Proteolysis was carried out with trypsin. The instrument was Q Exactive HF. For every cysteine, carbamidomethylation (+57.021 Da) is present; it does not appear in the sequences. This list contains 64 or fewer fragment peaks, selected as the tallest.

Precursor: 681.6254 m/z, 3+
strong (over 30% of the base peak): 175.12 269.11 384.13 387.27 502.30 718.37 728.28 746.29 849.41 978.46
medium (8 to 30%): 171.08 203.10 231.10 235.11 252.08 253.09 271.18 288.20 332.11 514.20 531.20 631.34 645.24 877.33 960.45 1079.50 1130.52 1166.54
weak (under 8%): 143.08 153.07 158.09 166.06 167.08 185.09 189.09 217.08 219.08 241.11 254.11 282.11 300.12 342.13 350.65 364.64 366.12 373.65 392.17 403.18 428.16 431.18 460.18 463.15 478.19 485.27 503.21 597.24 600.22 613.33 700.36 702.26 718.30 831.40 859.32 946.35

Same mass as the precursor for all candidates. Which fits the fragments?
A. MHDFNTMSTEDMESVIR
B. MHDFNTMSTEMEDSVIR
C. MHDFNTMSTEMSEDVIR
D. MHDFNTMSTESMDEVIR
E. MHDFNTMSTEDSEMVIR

C fits best. In terms of matched b and y ions, the counts are 14 for A, 15 for B, 17 for C, 15 for D and 14 for E.

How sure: 0.99
Ions assigned: 158.09 (y1-NH3+), 171.08 (ST-H2O internal), 175.12 (y1+), 189.09 (ST internal), 203.10 (TE-CO internal), 217.08 (SE internal), 219.08 (MS internal), 231.10 (TE internal), 241.11 (a2+), 253.09 (HD internal), 269.11 (b2+), 271.18 (y2-NH3+), 288.20 (y2+), 332.11 (SED internal), 364.64 (b6-H2O++), 366.12 (b3-H2O+), 373.65 (b6++), 384.13 (b3+), 387.27 (y3+), 431.18 (SEDV internal), 463.15 (MSED internal), 478.19 (DFNT internal), 485.27 (y4-NH3+), 502.30 (y4+), 503.21 (a4+), 514.20 (HDFN internal), 531.20 (b4+), 613.33 (y5-H2O+), 631.34 (y5+), 645.24 (b5+), 700.36 (y6-H2O+), 718.30 (a6+), 718.37 (y6+), 728.28 (b6-H2O+), 746.29 (b6+), 831.40 (y7-H2O+), 849.41 (y7+), 859.32 (b7-H2O+), 877.33 (b7+), 946.35 (b8-H2O+), 960.45 (y8-H2O+), 978.46 (y8+), 1079.50 (y9+), 1166.54 (y10+)